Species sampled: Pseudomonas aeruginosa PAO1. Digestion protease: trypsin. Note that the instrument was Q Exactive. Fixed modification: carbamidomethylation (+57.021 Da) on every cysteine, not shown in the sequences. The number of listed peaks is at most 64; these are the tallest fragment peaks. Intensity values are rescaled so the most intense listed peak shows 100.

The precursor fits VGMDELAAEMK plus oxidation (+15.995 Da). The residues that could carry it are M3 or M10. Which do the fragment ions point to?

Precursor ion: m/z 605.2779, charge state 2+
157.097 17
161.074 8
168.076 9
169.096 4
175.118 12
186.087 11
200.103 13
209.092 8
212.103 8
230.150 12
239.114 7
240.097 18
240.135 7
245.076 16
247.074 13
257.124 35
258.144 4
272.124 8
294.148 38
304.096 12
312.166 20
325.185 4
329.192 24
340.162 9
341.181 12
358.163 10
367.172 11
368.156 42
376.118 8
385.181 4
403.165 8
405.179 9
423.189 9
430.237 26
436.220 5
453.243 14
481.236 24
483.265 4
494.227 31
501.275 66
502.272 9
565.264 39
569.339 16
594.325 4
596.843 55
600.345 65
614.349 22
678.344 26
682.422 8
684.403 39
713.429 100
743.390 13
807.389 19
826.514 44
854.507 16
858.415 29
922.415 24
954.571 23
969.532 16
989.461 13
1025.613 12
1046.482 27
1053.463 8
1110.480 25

site: M10 | peptide: VGMDELAAEM(ox)K. Looking at y2 at 294.148, y4 at 494.227 and y5 at 565.264, the match is with M10, not with M3.

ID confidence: 99%
Labelled peaks: 157.097 (b2), 230.150 (y2-64), 272.124 (int(AAE)), 294.148 (y2), 304.096 (int(GMD)), 358.163 (int(DEL)), 376.118 (int(MDE)), 403.165 (b4), 405.179 (y3-18), 423.189 (y3), 494.227 (y4), 565.264 (y5), 614.349 (y6-64), 678.344 (y6), 743.390 (y7-64), 807.389 (y7), 858.415 (y8-64), 922.415 (y8), 989.461 (y9-64), 1046.482 (y10-64), 1053.463 (y9), 1110.480 (y10)